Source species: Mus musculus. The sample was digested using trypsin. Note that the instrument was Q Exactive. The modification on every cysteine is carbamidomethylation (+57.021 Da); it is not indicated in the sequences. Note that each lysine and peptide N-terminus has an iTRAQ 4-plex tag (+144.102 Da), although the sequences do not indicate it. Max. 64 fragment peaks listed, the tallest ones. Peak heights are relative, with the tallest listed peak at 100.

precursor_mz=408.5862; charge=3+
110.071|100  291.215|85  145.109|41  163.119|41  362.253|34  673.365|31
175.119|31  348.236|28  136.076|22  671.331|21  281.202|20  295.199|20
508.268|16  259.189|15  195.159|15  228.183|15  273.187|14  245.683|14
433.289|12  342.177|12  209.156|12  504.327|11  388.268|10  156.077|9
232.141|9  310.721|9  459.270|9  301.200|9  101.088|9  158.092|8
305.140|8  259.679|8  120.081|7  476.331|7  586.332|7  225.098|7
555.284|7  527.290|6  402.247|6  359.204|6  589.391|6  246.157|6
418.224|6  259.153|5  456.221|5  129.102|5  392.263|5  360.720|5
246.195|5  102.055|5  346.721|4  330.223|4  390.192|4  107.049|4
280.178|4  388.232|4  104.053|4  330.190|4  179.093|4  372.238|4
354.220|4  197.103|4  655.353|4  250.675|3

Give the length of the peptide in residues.
8 residues in total.

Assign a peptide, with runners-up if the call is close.
KTAMAAAK, 0.99

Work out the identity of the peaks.
y1: 291.22
tag ion: 145.11
y2: 362.25
b3²⁺: 295.20
y3: 433.29
b1²⁺: 209.16
y4: 504.33
b2²⁺: 259.68
b3: 589.39
b4²⁺: 360.72
immonium M: 104.05
b2-H2O²⁺: 250.68

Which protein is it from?
Large ribosomal subunit protein eL24 (Rpl24, Q8BP67), residues 124 to 131.

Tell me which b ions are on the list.
b1, b2, b3 and b4.